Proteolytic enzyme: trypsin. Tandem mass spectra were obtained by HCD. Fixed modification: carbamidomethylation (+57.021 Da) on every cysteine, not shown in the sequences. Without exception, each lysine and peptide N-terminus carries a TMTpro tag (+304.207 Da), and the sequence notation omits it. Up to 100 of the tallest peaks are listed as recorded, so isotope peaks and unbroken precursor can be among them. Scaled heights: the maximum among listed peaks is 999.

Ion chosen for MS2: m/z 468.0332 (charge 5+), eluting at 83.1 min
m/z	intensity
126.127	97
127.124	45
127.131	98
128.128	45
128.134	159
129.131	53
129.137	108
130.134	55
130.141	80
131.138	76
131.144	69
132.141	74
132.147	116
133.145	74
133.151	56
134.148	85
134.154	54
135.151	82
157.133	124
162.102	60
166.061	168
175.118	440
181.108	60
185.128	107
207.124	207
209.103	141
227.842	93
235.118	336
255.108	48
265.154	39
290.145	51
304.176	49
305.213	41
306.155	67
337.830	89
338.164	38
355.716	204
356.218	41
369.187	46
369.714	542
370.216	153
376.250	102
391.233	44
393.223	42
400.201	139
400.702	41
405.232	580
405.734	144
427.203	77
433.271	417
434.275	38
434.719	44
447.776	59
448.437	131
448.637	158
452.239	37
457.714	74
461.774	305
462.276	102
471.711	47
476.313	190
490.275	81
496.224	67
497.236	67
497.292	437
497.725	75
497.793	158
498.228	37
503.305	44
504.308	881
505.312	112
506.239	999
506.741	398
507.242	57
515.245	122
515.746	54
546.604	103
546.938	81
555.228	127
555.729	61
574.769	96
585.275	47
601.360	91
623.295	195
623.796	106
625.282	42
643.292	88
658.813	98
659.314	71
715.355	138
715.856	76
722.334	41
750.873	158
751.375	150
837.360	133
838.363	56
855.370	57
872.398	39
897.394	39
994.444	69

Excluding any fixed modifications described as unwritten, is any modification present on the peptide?
Yes, list phosphorylation on S15.

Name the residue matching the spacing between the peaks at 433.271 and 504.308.
The peaks are 71.037 apart, matching alanine (A) with residue mass 71.037.

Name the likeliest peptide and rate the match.
AGAPHALAPHPDRFS(ph)HDR - 0.99

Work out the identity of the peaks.
506.239: y8-H3PO4 2+
504.308: b3
405.232: b6 2+
369.714: b5 2+
175.118: y1
497.292: b8 2+
433.271: b2
506.741: y8-H3PO4 2+ M+1
235.118: internal PH
461.774: b7 2+
207.124: internal PH-CO
623.295: y10-H3PO4 2+
476.313: a3
128.134: reporter ion
497.793: b8 2+ M+1
448.637: p-H3PO4 5+ M+1
750.873: y13-H3PO4 2+
370.216: b5 2+ M+1
751.375: y13-H3PO4 2+ M+1
405.734: b6 2+ M+1
209.103: internal HA
400.201: y6-H3PO4 2+
715.355: y12-H3PO4 2+
448.437: p-H3PO4 5+
555.228: y8 2+
157.133: internal AL-CO
132.147: reporter ion
505.312: b3 M+1
129.137: reporter ion
185.128: internal AL
623.796: y10-H3PO4 2+ M+1
462.276: b7 2+ M+1
376.250: b1
658.813: y11-H3PO4 2+
127.131: reporter ion
126.127: reporter ion
574.769: y9-H3PO4 2+
601.360: b4
643.292: y5-H3PO4
134.148: reporter ion
135.151: reporter ion
490.275: internal PHALA
130.141: reporter ion
427.203: y3
131.138: reporter ion
715.856: y12-H3PO4 2+ M+1
132.141: reporter ion
133.145: reporter ion
457.714: y7-H3PO4 2+
659.314: y11-H3PO4 2+ M+1
131.144: reporter ion
306.155: internal APH
496.224: y4-H3PO4
555.729: y8 2+ M+1
181.108: internal HA-CO
507.242: y8-H3PO4 2+ M+2
133.151: reporter ion
130.134: reporter ion
134.154: reporter ion
129.131: reporter ion
290.145: y2
304.176: internal RF
369.187: internal PDR
128.128: reporter ion
127.124: reporter ion
393.223: internal HALA
305.213: whole tag
400.702: y6-H3PO4 2+ M+1
434.275: b2 M+1

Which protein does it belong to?
Ubiquitin carboxyl-terminal hydrolase 42 (USP42, Q9H9J4), residues 1119 to 1136.

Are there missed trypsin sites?
Missed sites: 1, after R13.